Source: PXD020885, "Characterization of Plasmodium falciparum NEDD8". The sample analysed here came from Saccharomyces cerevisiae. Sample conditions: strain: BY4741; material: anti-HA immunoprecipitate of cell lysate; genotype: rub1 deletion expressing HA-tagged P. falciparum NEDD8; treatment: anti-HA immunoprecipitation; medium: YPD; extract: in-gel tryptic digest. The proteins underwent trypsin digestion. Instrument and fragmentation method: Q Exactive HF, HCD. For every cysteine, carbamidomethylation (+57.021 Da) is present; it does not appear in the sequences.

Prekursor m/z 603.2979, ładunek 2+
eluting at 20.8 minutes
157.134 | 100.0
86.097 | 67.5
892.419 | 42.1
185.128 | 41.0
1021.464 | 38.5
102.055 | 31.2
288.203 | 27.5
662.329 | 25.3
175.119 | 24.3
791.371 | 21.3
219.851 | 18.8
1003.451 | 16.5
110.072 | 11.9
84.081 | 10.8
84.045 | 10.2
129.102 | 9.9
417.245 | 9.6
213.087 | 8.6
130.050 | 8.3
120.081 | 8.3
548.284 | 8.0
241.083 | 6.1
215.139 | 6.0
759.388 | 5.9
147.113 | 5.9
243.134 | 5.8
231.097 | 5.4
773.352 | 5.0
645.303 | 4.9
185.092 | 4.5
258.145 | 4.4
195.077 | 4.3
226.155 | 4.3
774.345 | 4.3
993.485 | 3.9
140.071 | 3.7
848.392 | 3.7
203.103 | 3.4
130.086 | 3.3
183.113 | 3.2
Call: ALETENMEIR - almost certain
Monoisotopic mass: 1204.5758 Da; Mass error: +4.5 ppm; Matched intensity: 80%; Bond coverage: 8 of 9; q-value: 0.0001; Source protein: SCF E3 ubiquitin ligase complex F-box protein GRR1 (GRR1, P24814); Protein's organism: Saccharomyces cerevisiae; Precursor neutral mass: 1204.581 Da; Order taken from the database: A1-L2
What each peak is: imm E-H2O at 84.045, imm L/I at 86.097, imm E at 102.055, a_2 at 157.134, y_1 at 175.119, b_2 at 185.128, int. ET-CO at 203.103, int. ET-H2O at 213.087, int. LE-CO at 215.139, int. ET at 231.097, int. LE at 243.134, y_2 at 288.203, y_3 at 417.245, y_4 at 548.284, y_5-NH3 at 645.303, y_5 at 662.329, y_6-NH3 at 774.345, y_6 at 791.371, y_7 at 892.419, y_8-H2O at 1003.451, y_8 at 1021.464